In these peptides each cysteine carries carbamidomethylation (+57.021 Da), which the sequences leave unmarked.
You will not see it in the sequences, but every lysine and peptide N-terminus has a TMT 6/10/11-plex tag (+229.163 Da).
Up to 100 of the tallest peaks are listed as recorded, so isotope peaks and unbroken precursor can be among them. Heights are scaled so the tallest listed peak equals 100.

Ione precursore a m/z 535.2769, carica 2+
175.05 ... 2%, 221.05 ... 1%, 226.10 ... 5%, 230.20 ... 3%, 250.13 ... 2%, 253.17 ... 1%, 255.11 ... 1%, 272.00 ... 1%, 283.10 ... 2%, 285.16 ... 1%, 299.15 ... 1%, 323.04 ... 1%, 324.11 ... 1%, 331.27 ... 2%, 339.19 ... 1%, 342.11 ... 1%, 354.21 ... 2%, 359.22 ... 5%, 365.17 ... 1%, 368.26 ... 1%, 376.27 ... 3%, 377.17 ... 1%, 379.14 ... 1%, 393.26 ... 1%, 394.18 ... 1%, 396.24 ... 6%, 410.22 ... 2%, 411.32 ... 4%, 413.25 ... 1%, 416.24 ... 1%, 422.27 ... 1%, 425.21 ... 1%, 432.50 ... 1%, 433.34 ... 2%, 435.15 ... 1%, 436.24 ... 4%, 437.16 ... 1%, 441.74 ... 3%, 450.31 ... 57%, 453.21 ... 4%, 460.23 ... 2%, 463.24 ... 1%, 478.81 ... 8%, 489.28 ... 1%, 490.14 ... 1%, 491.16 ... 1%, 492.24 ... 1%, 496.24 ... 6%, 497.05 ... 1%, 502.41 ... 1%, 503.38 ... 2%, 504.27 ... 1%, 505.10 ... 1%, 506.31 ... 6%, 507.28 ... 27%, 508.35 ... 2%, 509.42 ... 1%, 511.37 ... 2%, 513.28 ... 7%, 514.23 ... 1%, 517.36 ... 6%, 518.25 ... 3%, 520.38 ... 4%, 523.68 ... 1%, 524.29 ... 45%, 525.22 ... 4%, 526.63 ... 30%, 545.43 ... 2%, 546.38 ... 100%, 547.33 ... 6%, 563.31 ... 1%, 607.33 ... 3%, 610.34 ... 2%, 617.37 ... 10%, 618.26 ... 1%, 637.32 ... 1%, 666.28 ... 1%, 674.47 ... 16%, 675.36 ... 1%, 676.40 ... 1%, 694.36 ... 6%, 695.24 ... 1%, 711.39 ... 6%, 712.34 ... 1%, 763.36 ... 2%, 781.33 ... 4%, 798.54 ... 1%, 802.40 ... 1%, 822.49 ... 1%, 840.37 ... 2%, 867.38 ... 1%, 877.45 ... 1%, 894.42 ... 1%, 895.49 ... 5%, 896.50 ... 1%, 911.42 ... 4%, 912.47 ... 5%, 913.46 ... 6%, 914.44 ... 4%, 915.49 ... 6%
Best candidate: ETFSSNR (confidence 90%)
Modified residues: only the fixed ones; Elemental formula: C42[13C]4H73N12[15N]O16; Theoretical neutral mass: 1068.5403 Da; Precursor error: -1.0 ppm; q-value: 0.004; Protein match: Protein Z-dependent protease inhibitor (Serpina10, Q8R121); Residues: 154-160; Taxon: Mus musculus; Neutral mass: 1068.539 Da; Stretches of unproven order: none
Matched peaks: 175.05 (y1+), 376.27 (y3+), 377.17 (y3+ 13C), 460.23 (b2+), 526.63 (parent-H2O++), 607.33 (b3+), 610.34 (y5+), 711.39 (y6+), 712.34 (y6+ 13C), 781.33 (b5+), 895.49 (b6+), 896.50 (b6+ 13C)

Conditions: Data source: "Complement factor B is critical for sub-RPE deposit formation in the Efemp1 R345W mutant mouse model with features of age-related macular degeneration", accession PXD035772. organism=Mus musculus. Cleaved with trypsin. Acquisition details: instrument Orbitrap Fusion Lumos, fragmentation CID. MS2 resolution: low (0.5 m/z tolerance).